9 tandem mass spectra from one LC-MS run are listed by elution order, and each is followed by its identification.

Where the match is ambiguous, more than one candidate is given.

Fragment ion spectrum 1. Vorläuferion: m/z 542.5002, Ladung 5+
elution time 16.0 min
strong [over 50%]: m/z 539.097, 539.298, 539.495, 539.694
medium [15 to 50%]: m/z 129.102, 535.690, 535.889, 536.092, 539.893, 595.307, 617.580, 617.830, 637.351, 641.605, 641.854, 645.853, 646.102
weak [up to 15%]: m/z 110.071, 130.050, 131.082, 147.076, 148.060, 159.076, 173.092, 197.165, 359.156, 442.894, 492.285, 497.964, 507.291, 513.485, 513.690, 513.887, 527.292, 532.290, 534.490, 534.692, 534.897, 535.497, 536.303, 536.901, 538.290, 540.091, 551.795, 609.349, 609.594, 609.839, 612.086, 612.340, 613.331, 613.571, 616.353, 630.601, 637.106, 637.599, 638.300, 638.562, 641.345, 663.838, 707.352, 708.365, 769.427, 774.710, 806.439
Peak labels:
- 110.071: imm. H
- 130.050: y1-NH3
- 147.076: y1
- 442.894: y11(3+)
- 507.291: b13(3+)
- 536.303: b14(3+)
- 539.097: parent-NH3(5+)
- 539.298: parent-NH3(5+)+i
- 539.495: parent-NH3(5+)+2i
- 539.694: parent-NH3(5+)+3i
- 551.795: y9(2+)
- 595.307: y10(2+)
- 663.838: y11(2+)
- 707.352: y12(2+)
- 708.365: y6
- 769.427: b20(3+)
Candidate: KIDQTQRKVVVSHSTHRTFGKQQ (probable, 90%)

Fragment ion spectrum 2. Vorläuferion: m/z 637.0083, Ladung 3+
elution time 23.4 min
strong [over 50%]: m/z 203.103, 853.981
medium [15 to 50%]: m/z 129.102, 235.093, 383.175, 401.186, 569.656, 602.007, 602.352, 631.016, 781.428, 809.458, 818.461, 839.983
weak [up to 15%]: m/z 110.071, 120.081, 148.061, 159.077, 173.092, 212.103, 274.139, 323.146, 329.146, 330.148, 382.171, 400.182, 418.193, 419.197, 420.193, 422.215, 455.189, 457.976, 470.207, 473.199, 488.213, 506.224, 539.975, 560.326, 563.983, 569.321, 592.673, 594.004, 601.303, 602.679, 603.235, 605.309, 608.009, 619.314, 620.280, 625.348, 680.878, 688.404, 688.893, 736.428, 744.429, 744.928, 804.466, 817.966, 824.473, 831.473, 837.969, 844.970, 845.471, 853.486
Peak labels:
- 110.071: imm. H
- 235.093: y2
- 323.146: b3
- 422.215: b4
- 781.428: b15(2+)
- 837.969: b16(2+)
Candidate: ANHVAKKDNKVAVGELTD (probable, 90%)

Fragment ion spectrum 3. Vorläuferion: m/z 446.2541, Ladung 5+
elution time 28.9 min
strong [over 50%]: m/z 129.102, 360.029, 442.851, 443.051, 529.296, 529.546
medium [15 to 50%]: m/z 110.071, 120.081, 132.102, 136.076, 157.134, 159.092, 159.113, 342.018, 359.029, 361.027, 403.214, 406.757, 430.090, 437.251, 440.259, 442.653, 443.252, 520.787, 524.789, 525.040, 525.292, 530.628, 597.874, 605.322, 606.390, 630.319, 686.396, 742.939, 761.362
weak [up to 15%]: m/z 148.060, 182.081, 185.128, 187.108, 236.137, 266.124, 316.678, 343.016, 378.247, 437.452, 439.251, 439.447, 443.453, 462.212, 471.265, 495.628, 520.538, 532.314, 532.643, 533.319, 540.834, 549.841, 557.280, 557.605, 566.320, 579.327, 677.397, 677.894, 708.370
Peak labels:
- 132.102: y1
- 159.092: imm. W
- 236.137: b4(2+)
- 442.653: parent-H2O(5+)
- 442.851: parent-NH3(5+)
- 443.051: parent-NH3(5+)+i
- 443.252: parent-NH3(5+)+2i
- 443.453: parent-NH3(5+)+3i
- 471.265: b4
- 495.628: y12(3+)
- 557.280: b10(2+)
- 597.874: y10-NH3(2+)
- 742.939: y12(2+)
Candidate: RKGESGQSWPRLTKERAKL (probable, 90%)

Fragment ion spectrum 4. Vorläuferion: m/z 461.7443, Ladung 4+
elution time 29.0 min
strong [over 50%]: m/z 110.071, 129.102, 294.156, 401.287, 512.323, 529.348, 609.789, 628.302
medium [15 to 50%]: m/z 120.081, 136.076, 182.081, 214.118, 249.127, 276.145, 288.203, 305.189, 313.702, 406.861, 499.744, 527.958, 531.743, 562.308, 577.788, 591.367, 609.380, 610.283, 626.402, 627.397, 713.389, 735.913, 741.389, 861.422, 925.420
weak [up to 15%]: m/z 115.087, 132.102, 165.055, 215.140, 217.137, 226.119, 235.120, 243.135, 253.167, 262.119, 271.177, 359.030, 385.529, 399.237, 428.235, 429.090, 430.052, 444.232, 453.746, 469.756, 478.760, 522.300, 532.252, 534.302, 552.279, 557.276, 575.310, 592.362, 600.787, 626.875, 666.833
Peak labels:
- 110.071: imm. H
- 129.102: a2
- 132.102: y1
- 226.119: int(PQ)
- 235.120: int(HP)
- 271.177: y2-NH3
- 276.145: b3-H2O
- 288.203: y2
- 294.156: b3
- 305.189: y5-NH3(2+)
- 313.702: y5(2+)
- 401.287: y3
- 406.861: b11(3+)
- 428.235: b8(2+)
- 469.756: b9-H2O(2+)
- 478.760: b9(2+)
- 512.323: y4-NH3
- 529.348: y4
- 552.279: b10(2+)
- 562.308: int(PKQAH)
- 600.787: b11-H2O(2+)
- 609.380: y5-NH3
- 609.789: b11(2+)
- 626.402: y5
Candidate: GVHPKQAHTM(ox)DPQLRL (confident, 99%)

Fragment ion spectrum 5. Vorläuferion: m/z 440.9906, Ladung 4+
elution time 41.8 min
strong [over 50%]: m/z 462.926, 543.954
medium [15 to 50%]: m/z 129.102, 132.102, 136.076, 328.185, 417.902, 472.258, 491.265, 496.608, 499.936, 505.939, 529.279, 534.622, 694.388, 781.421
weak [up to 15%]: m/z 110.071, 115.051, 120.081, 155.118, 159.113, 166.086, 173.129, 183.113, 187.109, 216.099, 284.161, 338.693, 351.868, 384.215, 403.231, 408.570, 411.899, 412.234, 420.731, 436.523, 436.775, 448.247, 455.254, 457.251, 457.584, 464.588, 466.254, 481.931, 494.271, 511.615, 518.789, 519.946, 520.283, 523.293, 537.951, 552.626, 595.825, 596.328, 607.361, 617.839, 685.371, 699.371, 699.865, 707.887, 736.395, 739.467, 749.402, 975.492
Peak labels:
- 132.102: y1
- 136.076: imm. Y
- 216.099: int(TN)
- 328.185: b5(2+)
- 351.868: b8(3+)
- 384.215: b9(3+)
- 417.902: b10(3+)
- 472.258: b11(3+)
- 505.939: b12(3+)
- 518.789: b8-NH3(2+)
- 543.954: b13(3+)
- 617.839: b10-NH3(2+)
- 699.371: b11-NH3(2+)
- 707.887: b11(2+)
- 749.402: b12-H2O(2+)
- 975.492: y8-H2O
Candidate: RRNLDIERPTYTNL (probable, 95%)

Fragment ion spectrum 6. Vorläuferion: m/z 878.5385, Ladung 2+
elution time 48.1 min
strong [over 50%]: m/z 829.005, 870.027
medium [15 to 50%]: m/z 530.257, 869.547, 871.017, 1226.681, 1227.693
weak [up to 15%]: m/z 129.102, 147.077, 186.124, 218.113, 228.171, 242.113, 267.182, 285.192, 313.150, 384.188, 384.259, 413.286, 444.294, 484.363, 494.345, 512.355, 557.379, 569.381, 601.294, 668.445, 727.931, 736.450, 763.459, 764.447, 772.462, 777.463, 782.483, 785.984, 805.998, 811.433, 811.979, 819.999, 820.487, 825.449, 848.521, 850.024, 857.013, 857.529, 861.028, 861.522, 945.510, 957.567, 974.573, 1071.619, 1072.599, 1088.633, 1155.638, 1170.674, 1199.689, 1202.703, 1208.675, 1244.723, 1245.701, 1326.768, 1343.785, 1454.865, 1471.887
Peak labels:
- 186.124: b2
- 228.171: int(KV)
- 267.182: b3-H2O
- 285.192: b3
- 384.259: int(VKVG)
- 413.286: b4
- 444.294: y4
- 484.363: a5
- 494.345: b5-H2O
- 512.355: b5
- 557.379: y5
- 569.381: b6
- 668.445: b7
- 727.931: y14-NH3(2+)
- 736.450: y14(2+)
- 763.459: b15(2+)
- 777.463: y15-NH3(2+)
- 782.483: b8
- 785.984: y15(2+)
- 819.999: b16(2+)
- 850.024: y16(2+)
- 869.547: parent-H2O(2+)
- 870.027: parent-NH3(2+)
- 957.567: y9-NH3
- 1071.619: y10-NH3
- 1088.633: y10
- 1170.674: y11-NH3
- 1199.689: b12
- 1227.693: y12-NH3
- 1244.723: y12
- 1326.768: y13-NH3
- 1343.785: y13
- 1454.865: y14-NH3
- 1471.887: y14
Candidate: GKVKVGVNGFGRIGRLV (confident, 99%)

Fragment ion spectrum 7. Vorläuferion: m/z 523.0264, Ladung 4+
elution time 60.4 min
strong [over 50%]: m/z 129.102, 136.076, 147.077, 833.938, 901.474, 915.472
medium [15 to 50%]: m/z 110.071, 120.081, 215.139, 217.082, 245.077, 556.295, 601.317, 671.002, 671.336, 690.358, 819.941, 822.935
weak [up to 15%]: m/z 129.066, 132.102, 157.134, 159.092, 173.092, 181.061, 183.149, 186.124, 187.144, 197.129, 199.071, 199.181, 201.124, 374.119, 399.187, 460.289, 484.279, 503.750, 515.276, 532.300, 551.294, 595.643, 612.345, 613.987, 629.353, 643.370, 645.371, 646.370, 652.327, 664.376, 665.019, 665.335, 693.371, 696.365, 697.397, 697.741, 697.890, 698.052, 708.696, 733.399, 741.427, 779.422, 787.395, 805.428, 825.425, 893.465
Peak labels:
- 120.081: imm. F
- 129.066: y2-H2O
- 136.076: imm. Y
- 147.077: y2
- 515.276: b4
- 556.295: b13(3+)
- 643.370: b5
- 805.428: b12(2+)
- 825.425: b13-NH3(2+)
- 833.938: b13(2+)
- 915.472: b14(2+)
Candidate: NRMLKQMLFRYQGYIGA (probable, 90%)

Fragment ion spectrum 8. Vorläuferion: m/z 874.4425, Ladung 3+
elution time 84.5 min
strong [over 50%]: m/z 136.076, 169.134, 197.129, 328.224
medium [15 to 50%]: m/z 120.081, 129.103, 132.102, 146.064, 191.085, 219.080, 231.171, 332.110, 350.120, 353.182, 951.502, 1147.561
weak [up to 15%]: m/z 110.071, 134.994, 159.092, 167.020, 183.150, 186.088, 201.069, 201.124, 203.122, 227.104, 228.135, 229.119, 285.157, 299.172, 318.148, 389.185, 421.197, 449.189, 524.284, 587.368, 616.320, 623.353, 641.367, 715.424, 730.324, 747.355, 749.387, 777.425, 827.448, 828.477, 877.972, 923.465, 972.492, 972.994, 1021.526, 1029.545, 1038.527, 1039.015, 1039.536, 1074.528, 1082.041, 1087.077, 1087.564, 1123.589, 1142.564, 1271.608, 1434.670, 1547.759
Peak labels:
- 120.081: imm. F
- 132.102: y1
- 136.076: imm. Y
- 169.134: int(PV-CO)
- 186.088: int(AN)
- 191.085: a2
- 197.129: int(PV)
- 201.069: b2-H2O
- 219.080: b2
- 227.104: int(EP)
- 228.135: int(NL)
- 231.171: y2
- 285.157: int(VAN)
- 299.172: int(ANL)
- 318.148: int(SMV)
- 328.224: y3
- 332.110: b3-H2O
- 350.120: b3
- 389.185: int(SMVA)
- 421.197: a4
- 449.189: b4
- 730.324: b7-NH3
- 747.355: b7
- 1074.528: b18-NH3(2+)
- 1087.077: y18(2+)
- 1147.561: b19(2+)
Candidate: MSMVANLLYEKRFGPYYTEPVI (probable, 90%)

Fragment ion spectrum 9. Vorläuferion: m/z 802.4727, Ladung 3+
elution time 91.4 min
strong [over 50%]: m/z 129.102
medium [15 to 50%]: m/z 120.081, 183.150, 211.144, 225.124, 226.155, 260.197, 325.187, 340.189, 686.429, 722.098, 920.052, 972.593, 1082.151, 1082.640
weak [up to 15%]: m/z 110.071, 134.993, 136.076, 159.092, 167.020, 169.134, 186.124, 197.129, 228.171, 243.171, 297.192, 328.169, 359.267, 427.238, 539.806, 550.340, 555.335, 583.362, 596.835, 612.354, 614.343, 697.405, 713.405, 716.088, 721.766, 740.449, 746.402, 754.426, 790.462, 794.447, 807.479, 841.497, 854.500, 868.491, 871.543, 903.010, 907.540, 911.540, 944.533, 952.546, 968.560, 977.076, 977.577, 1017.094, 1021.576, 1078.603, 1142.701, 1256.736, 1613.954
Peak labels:
- 120.081: imm. F
- 225.124: b2-H2O
- 243.171: y2-NH3
- 260.197: y2
- 325.187: int(PLN)
- 328.169: int(PVM)
- 340.189: b3
- 359.267: y3
- 427.238: int(PVMV)
- 550.340: int(PLNPK)
- 555.335: int(PVMVK)
- 583.362: int(PKPFL)
- 686.429: y6
- 697.405: int(PKPFLN)
- 721.766: y20(3+)
- 722.098: y20(3+)+i
- 807.479: y15(2+)
- 871.543: y8
- 911.540: y17-NH3(2+)
- 920.052: y17(2+)
- 968.560: y18-NH3(2+)
- 972.593: y9
- 977.076: y18(2+)
- 977.577: y18(2+)+i
- 1082.151: y20(2+)
- 1142.701: y11
- 1256.736: y12
- 1613.954: y15
Candidate: (ac)-SLPLNPKPFLNGLTGKPVMVKL (confident, 99%)

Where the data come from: The study's record names Escherichia coli and Homo sapiens. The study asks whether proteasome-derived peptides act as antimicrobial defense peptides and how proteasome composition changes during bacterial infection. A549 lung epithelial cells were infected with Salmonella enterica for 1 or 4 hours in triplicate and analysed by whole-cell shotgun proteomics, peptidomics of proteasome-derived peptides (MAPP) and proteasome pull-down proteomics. Conditions of this sample: strain: A549; material: cells. No protease was added before measurement. Acquired on Orbitrap Exploris 480 with HCD.